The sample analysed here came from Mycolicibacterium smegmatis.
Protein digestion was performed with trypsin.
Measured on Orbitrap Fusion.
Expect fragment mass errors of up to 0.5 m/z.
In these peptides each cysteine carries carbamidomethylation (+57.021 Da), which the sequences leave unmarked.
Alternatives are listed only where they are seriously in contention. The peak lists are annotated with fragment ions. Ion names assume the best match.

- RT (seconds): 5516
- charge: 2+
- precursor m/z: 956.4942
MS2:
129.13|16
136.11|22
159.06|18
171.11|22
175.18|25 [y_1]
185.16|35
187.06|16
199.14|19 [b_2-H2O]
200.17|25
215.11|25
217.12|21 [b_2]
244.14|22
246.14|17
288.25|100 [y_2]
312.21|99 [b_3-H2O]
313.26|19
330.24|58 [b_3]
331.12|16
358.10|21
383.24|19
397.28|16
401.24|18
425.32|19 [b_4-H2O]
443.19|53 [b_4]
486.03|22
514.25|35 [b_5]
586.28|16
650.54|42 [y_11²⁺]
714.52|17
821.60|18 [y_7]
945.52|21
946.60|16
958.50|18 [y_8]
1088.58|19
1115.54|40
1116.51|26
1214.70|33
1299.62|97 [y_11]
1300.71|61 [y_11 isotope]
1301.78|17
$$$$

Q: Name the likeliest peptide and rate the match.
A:
#1 DTLIAVPDEHGLTFDIR (0.99)

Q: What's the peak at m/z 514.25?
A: The ion b_5 gives the peak at m/z 514.25; it corresponds to the first 5 residues (DTLIA), charge 1+.

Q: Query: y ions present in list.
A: y1, y2, y7, y8 and y11.

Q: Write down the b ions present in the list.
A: b2, b3, b4 and b5.

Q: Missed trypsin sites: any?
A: The peptide contains none.